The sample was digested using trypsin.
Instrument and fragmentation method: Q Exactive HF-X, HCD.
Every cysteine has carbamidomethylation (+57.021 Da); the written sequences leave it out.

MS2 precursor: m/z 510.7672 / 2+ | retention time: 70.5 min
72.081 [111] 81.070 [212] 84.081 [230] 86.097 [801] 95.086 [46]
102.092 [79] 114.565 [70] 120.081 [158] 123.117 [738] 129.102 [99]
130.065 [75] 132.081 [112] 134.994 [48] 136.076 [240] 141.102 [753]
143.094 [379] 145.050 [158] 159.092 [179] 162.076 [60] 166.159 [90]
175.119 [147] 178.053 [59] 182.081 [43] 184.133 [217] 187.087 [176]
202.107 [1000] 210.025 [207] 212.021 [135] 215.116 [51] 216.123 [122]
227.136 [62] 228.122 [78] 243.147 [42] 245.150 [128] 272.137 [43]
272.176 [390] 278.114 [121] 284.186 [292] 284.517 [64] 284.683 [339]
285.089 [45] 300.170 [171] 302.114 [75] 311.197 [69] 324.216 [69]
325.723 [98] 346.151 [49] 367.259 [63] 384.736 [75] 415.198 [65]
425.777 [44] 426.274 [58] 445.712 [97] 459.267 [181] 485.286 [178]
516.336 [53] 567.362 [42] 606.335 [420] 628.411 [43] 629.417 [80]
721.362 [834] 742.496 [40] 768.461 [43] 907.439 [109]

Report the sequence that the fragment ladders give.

The uncharged mass of the precursor at m/z 510.7672 (2+) is 1019.520 Da.

y ladder as read from the C-terminus, with water plus a proton (19.018) as the base:
y1 175.119: +156.101 = R
y ion 459.267: +284.148 = a gap that fits Q + R (order open)
y ion 606.335: +147.068 = F
y ion 721.362: +115.027 = D
y ion 907.439: +186.077 = W
How far from the last y ion to MH+? 113.09 = L/I

Stepping through the b ions from the N-terminus, beginning from a proton (1.007):
b2 300.170: +299.163 = a gap that fits L/I + W (order open)
b3 415.198: +115.028 = D

Reading, N- to C-terminus: LWDF[gap 284.148]R (unresolved stretches are given as masses). L is written for L/I.

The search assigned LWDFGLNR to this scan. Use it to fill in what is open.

GLN accounts for the 284.148 gap (calc. 284.148).
Its calculated mass is 1019.519 Da, and the precursor gives 1019.520.

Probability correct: 0.99
Fragment matches: 175.119 = y1+, 459.267 = y4+, 606.335 = y5+, 721.362 = y6+, 907.439 = y7+, 300.170 = b2+, 415.198 = b3+, 272.137 = y2-NH3+, 445.712 = y7-NH3++, 272.176 = a2+, 86.097 = immonium L/I, 120.081 = immonium F, 159.092 = immonium W